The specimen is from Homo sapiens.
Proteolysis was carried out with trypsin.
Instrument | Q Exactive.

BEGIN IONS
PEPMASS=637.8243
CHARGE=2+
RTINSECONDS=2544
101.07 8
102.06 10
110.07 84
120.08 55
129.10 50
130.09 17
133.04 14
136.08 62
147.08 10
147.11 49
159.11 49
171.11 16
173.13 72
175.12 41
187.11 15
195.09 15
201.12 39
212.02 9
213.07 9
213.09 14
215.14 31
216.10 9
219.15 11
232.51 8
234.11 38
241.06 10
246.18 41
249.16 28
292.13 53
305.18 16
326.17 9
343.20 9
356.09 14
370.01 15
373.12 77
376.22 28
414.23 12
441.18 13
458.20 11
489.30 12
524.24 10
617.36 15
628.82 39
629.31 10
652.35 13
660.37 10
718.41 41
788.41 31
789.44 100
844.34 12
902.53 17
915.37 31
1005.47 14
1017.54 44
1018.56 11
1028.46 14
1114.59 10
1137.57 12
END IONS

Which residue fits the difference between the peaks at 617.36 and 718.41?
For a gap of 101.05, the match is threonine (T), with residue mass 101.05.

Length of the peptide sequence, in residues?
Residues: 12.

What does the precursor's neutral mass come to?
1273.634 Da, where the mass equals 2 times (m/z − 1.00728).

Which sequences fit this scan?
1. C(cam)PDIATQLAGTK	secure, 99%

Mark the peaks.
789.44 [y8], 373.12 [b3], 129.10 [y1-18], 147.11 [y1], 1017.54 [y10], 718.41 [y7], 628.82 [precursor-18^2], 376.22 [y4], 130.09 [y1-17], 902.53 [y9], 305.18 [y3], 617.36 [y6], 133.04 [a1], 489.30 [y5], 414.23 [int. IATQ], 1114.59 [y11], 629.31 [precursor-17^2], 326.17 [int. PDI], 343.20 [int. TQL], 101.07 [immonium Q]

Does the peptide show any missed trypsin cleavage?
No missed sites.